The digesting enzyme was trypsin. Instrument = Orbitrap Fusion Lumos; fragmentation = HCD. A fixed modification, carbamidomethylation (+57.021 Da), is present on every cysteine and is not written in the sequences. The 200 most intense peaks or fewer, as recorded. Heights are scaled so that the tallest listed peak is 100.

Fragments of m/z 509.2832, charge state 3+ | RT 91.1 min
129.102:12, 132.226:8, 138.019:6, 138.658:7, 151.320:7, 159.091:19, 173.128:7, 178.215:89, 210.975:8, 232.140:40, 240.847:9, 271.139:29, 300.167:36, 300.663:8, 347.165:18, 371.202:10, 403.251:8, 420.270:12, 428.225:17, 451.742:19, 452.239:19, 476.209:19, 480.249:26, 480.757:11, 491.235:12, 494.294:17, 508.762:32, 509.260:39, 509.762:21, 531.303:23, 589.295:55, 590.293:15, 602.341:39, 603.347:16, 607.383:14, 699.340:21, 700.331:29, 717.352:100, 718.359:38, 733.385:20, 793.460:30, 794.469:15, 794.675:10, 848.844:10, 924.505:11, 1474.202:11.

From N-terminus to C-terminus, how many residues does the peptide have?
Number of residues: 12.

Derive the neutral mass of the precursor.
The calculation (m/z − 1.00728) × 3 returns 1524.828 Da.

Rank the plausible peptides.
RVFQAMWLSFLK - almost certain

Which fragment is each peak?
{"494.29": "y4", "607.38": "y5", "793.46": "y6", "924.51": "y7", "403.25": "b3", "531.30": "b4", "602.34": "b5", "733.39": "b6", "129.10": "y1-H2O", "159.09": "imm. W", "603.35": "b5 iso1", "794.47": "y6 iso1"}

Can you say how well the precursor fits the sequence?
The theoretical value, m/z 509.2831, yields a relative error of +0.2 ppm.

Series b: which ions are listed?
b3, b4, b5 and b6.

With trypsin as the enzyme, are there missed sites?
The peptide has 1, after R1.

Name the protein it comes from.
Nucleolar complex protein 4 homolog (NOC4L, Q9BVI4), residues 250 to 261.